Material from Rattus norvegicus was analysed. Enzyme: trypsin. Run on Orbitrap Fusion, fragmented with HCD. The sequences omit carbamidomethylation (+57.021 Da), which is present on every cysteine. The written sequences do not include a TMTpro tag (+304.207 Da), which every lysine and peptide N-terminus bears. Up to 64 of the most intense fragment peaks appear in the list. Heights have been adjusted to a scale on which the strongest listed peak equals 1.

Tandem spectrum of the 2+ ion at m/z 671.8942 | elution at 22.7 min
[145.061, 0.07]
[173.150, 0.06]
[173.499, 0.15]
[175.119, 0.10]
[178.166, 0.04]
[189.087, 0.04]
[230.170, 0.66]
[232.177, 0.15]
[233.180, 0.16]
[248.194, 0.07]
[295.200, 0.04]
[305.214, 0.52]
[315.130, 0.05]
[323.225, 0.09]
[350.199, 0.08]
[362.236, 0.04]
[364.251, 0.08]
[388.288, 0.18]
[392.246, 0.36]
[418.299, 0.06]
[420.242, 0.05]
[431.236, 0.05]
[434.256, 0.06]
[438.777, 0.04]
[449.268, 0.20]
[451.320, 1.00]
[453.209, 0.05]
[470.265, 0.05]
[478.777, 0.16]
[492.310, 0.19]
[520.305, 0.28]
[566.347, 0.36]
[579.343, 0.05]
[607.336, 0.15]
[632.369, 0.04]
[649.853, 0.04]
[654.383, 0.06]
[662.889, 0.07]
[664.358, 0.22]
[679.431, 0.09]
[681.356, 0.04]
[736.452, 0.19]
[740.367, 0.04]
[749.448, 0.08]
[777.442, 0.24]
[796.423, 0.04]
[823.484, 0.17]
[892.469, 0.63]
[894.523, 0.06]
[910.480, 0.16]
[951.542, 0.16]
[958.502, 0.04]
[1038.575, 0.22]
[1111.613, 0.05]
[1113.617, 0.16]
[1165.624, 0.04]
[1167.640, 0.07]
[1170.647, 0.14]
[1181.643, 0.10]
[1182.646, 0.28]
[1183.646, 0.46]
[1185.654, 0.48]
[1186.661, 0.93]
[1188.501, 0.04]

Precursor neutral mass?
1341.774 Da = 2 × (m/z − 1.00728).

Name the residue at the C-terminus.
Residue: lysine (K).

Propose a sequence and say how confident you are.
SGASGLDK (firm, 99%)

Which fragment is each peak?
int SG	145.061
tag ion	305.214
a1	364.251
b1	392.246
b2	449.268
y1	451.320
a3	492.310
b3	520.305
y2	566.347
a4	579.343
b4	607.336
p-H2O²⁺	662.889
b5	664.358
y3	679.431
y4	736.452
a6	749.448
b6	777.442
y5	823.484
b7	892.469
y6	894.523
y7	951.542